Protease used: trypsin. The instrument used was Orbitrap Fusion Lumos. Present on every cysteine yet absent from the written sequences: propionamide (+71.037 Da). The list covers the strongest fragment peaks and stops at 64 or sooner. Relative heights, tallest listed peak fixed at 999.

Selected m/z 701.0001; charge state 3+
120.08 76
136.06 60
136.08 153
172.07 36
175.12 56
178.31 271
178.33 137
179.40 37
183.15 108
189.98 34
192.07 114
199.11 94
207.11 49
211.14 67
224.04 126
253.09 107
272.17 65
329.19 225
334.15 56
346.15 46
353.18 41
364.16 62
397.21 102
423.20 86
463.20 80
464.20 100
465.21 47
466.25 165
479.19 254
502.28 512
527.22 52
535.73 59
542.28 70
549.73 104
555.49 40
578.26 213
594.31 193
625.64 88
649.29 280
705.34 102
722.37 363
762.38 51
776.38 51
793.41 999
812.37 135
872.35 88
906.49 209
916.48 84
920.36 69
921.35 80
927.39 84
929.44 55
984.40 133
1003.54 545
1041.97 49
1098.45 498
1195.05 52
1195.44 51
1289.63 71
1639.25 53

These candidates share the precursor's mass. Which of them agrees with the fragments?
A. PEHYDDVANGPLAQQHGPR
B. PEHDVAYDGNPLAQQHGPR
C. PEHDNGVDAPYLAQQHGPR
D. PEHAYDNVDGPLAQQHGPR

Answer B: PEHDVAYDGNPLAQQHGPR.

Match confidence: 99%
Peak annotations: 793.41 = y7; 1003.54 = y9; 502.28 = y9^2; 1098.45 = b10; 722.37 = y6; 649.29 = b6; 479.19 = b4; 329.19 = y3; 578.26 = b5; 906.49 = y8; 594.31 = y5; 466.25 = y4; 136.08 = Imm-Y; 812.37 = b7; 984.40 = b9; 183.15 = PL-CO internal; 253.09 = HD internal; 549.73 = b10^2; 705.34 = y6-NH3; 397.21 = y7^2; 464.20 = b8^2; 199.11 = a2; 625.64 = y17^3; 423.20 = HDVA internal; 927.39 = b8; 1289.63 = y12; 211.14 = PL internal; 272.17 = y2; 364.16 = b3; 175.12 = y1; 929.44 = y17-NH3^2; 762.38 = y14^2; 776.38 = y7-NH3; 346.15 = b3-H2O; 353.18 = y6-NH3^2; 172.07 = GN internal